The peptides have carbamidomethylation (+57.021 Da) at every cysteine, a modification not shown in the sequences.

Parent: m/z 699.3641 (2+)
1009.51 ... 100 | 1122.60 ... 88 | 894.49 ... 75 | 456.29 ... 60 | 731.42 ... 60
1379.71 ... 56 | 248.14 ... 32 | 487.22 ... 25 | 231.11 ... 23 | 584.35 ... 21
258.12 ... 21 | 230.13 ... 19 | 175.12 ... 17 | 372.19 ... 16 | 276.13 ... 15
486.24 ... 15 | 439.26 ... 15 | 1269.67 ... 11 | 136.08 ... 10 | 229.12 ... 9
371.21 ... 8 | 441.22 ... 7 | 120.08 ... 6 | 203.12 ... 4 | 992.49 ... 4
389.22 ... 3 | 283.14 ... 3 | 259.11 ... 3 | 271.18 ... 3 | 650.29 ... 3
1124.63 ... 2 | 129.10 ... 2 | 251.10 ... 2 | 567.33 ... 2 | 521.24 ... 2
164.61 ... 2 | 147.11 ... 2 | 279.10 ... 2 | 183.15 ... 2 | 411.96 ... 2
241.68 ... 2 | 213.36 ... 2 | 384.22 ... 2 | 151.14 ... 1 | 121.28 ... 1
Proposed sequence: QFLDYFQPAIR
Confidence in the match: near certain, 99%
PTMs: none | Calculated monoisotopic mass: 1396.7139 Da | Share of listed intensity explained: 82% | Measured neutral mass: 1396.714 Da
Identified fragments:
1009.51 ... 100 "y8" | 1122.60 ... 88 "y9" | 894.49 ... 75 "y7" | 456.29 ... 60 "y4" | 731.42 ... 60 "y6"
1379.71 ... 56 "unknown" | 248.14 ... 32 "a2" | 487.22 ... 25 "b4-NH3" | 231.11 ... 23 "unknown" | 584.35 ... 21 "y5"
258.12 ... 21 "b2-H2O" | 230.13 ... 19 "unknown" | 175.12 ... 17 "y1" | 372.19 ... 16 "b3-NH3" | 276.13 ... 15 "b2"
486.24 ... 15 "b4-H2O" | 439.26 ... 15 "y4-NH3" | 1269.67 ... 11 "y10" | 136.08 ... 10 "imm(Y)" | 229.12 ... 9 "int LD"
371.21 ... 8 "b3-H2O" | 441.22 ... 7 "unknown" | 120.08 ... 6 "imm(F)" | 203.12 ... 4 "unknown" | 992.49 ... 4 "y8-NH3"
389.22 ... 3 "b3" | 283.14 ... 3 "unknown" | 259.11 ... 3 "b2-NH3" | 271.18 ... 3 "y2-NH3" | 650.29 ... 3 "b5-NH3"
1124.63 ... 2 "unknown" | 129.10 ... 2 "unknown" | 251.10 ... 2 "int DY-CO" | 567.33 ... 2 "y5-NH3" | 521.24 ... 2 "unknown"
164.61 ... 2 "unknown" | 147.11 ... 2 "unknown" | 279.10 ... 2 "int DY" | 183.15 ... 2 "unknown" | 411.96 ... 2 "unknown"
241.68 ... 2 "unknown" | 213.36 ... 2 "unknown" | 384.22 ... 2 "unknown" | 151.14 ... 1 "unknown" | 121.28 ... 1 "unknown"

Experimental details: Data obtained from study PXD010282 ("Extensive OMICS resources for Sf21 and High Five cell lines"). The study covers Spodoptera frugiperda and Trichoplusia ni. Conditions of this sample: strain: High Five; material: cells; extract: tryptic peptides, high pH reversed-phase prefractionated; method: MaxQuant Andromeda peak list, HCD FTMS. Proteins were subjected to digestion with trypsin. The software merged each recognised isotope cluster into one peak at charge 1.